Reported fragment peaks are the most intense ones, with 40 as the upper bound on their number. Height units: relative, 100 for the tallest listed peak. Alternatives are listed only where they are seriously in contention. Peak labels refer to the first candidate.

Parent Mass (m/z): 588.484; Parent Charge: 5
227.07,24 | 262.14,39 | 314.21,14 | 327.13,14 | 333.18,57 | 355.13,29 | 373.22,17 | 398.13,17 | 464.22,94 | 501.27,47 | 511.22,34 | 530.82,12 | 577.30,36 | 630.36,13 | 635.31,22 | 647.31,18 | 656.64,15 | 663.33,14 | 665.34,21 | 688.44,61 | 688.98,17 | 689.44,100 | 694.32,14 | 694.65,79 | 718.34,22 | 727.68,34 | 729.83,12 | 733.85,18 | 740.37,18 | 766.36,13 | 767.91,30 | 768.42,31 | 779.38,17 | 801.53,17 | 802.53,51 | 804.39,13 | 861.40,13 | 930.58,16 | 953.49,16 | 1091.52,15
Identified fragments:
* 262.14 = y2 +DK
* 333.18 = y3 +A
* 464.22 = y4 +M
* 577.30 = y5 +I
* 740.37 = y6 +Y
* 953.49 = y8 +NV
* 227.07 = b2-H2O
* 398.13 = b4-H2O
* 511.22 = b5-H2O
* 733.85 = b13-NH3²⁺
Peptide: EDGNILGHKLEYNYNSHNVYIMADK isolated at M+1
How sure: 0.40
Not ruled out: EDGNILGHKLEYN(+0.98)YNSHNVYIMADK (0.20); EDGNILGHKLEYNYN(+0.98)SHNVYIMADK (0.20)
Neutral mass: 2937.384 Da (M+1 peak)

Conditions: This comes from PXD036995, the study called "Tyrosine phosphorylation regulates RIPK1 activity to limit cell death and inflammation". Species of origin: Homo sapiens. Conditions of this sample: strain: HEK293T; material: cells; genotype: overexpression of Flag-tagged human RIPK1; treatment: anti-Flag pull-down of Flag-RIPK1; extract: anti-Flag immunoprecipitate, in-gel tryptic digest. Protease for the digest: trypsin. Which instrument and fragmentation? Orbitrap Fusion and HCD.